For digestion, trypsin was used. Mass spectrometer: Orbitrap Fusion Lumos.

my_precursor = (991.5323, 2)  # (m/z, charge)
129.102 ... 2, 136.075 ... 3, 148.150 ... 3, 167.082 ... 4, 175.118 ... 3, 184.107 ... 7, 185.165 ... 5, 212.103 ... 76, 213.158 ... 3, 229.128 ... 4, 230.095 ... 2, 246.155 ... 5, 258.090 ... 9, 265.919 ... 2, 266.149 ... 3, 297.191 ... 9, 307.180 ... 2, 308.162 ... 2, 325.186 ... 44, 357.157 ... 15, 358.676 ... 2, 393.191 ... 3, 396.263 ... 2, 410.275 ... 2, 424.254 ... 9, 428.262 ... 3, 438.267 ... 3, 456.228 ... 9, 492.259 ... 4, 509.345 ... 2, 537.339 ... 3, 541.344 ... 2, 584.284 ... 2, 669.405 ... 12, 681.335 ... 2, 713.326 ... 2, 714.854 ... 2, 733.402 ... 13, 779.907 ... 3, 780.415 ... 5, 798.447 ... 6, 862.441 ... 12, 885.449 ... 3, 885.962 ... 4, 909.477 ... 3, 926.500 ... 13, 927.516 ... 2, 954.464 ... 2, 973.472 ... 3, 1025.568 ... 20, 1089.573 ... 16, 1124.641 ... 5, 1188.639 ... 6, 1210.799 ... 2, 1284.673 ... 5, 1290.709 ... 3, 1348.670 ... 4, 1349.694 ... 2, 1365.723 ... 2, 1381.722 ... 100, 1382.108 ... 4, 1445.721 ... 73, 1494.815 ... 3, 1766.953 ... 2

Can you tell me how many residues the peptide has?
The peptide has 18 residues.

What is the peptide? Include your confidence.
VLPNLPC[+57.0215]VVQEGAIVM[+15.9949]AR
How sure: near certain
Next best: -

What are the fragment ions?
y13-CH4SO (1381.722), y13 (1445.721), int(LPN) (325.186), y10-CH4SO (1025.568), y10 (1089.573), int(PC[+57.0215]V) (357.157), y9-CH4SO (926.500), y7 (733.402), y7-CH4SO (669.405), y8 (862.441), int(PC[+57.0215]VV) (456.228), b4 (424.254), y11 (1188.639), y8-CH4SO (798.447), y12-CH4SO (1284.673), y11-CH4SO (1124.641), a2 (185.165), y2 (246.155), y14^2 iso1 (780.415), y12 (1348.670), y4 (492.259), y2-NH3 (229.128), b5 (537.339), y14-CH4SO (1494.815), y1 (175.118), y3 (393.191), b2 (213.158), y14^2 (779.907), y4-CH4SO (428.262), int(LPNL) (438.267), y9-NH3 (973.472), y16^2 (885.449), int(PNLPC[+57.0215]V) (681.335), y13-NH3^2 (714.854), int(PC[+57.0215]VVQE) (713.326), a5 (509.345), y5-CH4SO (541.344), a4 (396.263), int(PC[+57.0215]VVQ) (584.284)

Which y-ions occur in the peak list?
y1, y2, y3, y4, y7, y8, y10, y11, y12, y13, y14 and y16.

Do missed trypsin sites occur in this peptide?
Missed cleavages: none.